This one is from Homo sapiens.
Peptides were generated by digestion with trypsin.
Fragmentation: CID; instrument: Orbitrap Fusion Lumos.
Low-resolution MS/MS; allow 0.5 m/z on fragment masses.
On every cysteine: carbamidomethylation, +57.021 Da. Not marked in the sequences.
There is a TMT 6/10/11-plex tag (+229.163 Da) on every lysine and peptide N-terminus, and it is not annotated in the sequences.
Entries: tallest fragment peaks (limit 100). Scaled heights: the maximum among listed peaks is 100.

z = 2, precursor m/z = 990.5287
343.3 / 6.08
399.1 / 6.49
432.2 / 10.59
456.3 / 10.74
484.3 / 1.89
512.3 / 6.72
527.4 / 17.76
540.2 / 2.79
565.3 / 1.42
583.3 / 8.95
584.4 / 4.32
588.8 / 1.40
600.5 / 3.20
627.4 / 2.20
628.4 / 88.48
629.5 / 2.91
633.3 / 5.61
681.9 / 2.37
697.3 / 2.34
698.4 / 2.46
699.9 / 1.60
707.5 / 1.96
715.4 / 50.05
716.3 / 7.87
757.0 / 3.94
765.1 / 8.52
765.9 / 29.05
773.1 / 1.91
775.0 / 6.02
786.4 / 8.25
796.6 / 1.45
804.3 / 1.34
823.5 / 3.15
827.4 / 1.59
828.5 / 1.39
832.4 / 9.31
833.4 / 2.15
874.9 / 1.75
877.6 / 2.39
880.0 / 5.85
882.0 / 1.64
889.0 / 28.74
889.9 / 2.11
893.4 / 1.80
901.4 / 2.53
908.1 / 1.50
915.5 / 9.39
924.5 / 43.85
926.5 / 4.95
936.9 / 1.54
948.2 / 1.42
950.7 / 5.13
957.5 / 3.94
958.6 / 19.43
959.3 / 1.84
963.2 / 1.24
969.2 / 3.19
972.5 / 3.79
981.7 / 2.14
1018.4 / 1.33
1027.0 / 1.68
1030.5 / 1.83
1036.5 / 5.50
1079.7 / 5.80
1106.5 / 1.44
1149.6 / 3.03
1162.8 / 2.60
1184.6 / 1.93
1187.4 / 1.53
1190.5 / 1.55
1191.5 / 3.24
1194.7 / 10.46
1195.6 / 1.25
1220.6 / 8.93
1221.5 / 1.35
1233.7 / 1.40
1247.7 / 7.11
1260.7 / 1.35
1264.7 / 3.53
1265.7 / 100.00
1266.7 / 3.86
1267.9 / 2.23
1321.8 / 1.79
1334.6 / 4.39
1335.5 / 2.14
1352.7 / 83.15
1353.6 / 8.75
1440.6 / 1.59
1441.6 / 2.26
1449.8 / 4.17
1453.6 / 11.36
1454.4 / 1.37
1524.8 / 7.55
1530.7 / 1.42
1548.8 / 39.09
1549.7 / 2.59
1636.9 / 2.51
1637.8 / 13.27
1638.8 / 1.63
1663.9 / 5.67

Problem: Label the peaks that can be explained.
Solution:
y4 432.2
y7 +PSV 715.4
y8 +A 786.4
y9 +D 901.4
y13 1352.7
y14 +T 1453.6
y15 +A 1524.8
y16 +L 1637.8
b1 +I 343.3
b2 +L 456.3
b3 +A 527.4
b4 +T 628.4
b7 +PPQ 950.7
b8 +E 1079.7
b9 +D 1194.7
b10 +A 1265.7
b12 +PS 1449.8
b13 +V 1548.8
b14 +D 1663.9
y7-H2O 697.3
y7-NH3 698.4
y13-H2O 1334.6
b10-H2O 1247.7
a4 600.5
precursor-H2O²⁺ 981.7
b4+i 629.5
y7+i 716.3
b9+i 1195.6
b10+i 1266.7
y13-H2O+i 1335.5
y13+i 1353.6
b13+i 1549.7
y16+i 1638.8

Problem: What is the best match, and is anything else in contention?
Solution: ILATPPQEDAPSVDIAN
Conf.: confident, 99%
Other contenders: none close

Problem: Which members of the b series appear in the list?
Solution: b1, b2, b3, b4, b7, b8, b9, b10, b12, b13 and b14.

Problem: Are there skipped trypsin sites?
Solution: It has none.